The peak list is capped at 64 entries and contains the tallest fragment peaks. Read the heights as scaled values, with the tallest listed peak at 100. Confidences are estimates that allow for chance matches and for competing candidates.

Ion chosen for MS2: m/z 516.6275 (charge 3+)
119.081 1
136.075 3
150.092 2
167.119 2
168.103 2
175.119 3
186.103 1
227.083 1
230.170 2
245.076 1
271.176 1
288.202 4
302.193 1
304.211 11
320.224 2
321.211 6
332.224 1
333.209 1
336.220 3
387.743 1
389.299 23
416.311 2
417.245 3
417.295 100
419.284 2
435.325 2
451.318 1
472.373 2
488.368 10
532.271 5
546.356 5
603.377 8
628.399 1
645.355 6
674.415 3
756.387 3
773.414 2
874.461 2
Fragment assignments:
y1 175.119
y2-NH3 271.176
y2 288.202
y3 417.245
y4 532.271
b2 546.356
b3 603.377
y5 645.355
b4 674.415
y6-NH3 756.387
y6 773.414
y7 874.461
First choice: (tmtpro)-LQGATQLDEIR (99%)
Modifications: a TMTpro tag on the N-terminus
Elemental formula: C60[13C]7H115N17[15N]2O22
Intensity explained: 20%
Backbone bonds with an ion: 9 of 10
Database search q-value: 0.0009
Observed mass: 1546.861 Da

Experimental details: The proteins were cleaved with trypsin. Acquisition instrument: Orbitrap Exploris 480. Note that fragments of known charge are reported as if singly charged.